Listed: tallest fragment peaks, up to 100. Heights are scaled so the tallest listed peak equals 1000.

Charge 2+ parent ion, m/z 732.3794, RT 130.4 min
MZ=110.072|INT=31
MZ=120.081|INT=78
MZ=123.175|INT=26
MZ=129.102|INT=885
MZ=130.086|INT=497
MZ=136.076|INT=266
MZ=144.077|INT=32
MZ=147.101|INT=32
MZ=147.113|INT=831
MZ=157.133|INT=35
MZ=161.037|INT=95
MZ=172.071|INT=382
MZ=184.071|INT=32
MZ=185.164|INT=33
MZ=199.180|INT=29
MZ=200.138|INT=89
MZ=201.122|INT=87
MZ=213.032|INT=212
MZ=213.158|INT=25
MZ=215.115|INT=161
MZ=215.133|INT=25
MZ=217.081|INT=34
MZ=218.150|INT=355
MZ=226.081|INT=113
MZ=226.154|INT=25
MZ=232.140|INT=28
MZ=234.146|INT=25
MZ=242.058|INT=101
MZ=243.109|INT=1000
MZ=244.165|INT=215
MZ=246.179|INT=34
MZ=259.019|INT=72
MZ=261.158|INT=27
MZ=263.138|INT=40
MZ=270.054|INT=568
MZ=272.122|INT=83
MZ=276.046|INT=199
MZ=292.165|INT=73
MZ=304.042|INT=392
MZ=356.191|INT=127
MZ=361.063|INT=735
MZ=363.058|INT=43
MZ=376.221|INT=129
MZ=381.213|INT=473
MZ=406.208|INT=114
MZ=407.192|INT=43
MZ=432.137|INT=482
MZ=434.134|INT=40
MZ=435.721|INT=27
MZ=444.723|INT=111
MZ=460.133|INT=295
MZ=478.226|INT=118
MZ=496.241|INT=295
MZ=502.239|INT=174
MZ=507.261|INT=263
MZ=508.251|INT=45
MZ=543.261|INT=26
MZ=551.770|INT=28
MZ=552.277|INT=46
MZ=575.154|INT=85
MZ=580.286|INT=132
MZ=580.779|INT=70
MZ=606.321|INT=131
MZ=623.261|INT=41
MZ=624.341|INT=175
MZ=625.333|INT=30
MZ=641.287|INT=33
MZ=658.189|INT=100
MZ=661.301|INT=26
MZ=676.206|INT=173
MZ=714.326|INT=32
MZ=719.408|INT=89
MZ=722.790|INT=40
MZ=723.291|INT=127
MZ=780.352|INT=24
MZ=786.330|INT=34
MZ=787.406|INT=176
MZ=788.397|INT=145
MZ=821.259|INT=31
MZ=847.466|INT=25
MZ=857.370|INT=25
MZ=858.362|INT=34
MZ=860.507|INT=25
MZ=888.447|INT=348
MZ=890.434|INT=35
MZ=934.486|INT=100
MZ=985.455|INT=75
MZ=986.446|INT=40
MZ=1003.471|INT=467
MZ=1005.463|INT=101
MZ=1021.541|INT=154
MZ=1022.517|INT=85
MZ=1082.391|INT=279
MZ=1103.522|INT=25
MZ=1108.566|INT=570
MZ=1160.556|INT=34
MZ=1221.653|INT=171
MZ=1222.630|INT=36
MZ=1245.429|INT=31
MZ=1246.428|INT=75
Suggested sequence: NGAISSSQLVTC[Carbamidomethyl]VK, 0.99
Backbone bonds with an ion: 12 of 13 | Order not fixed by the main ion series: N1-G2
What each peak is: 243.109 = b3, 129.102 = y1-18, 147.113 = y1, 1108.566 = y10, 130.086 = y1-17, 172.071 = b2, 507.261 = y4, 1221.653 = y11, 215.115 = a3, 1021.541 = y9, 606.321 = y5, 356.191 = b4, 406.208 = y3, 226.081 = b3-17, 934.486 = y8, 719.408 = y6, 246.179 = y2, 144.077 = a2, 847.466 = y7

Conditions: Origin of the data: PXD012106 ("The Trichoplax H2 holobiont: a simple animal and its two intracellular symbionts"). The sample derives from Trichoplax sp. H2. Conditions of this sample: material: whole animals. Proteins were proteolysed with trypsin. The mass spectrometer used was Q Exactive, with HCD as the fragmentation method.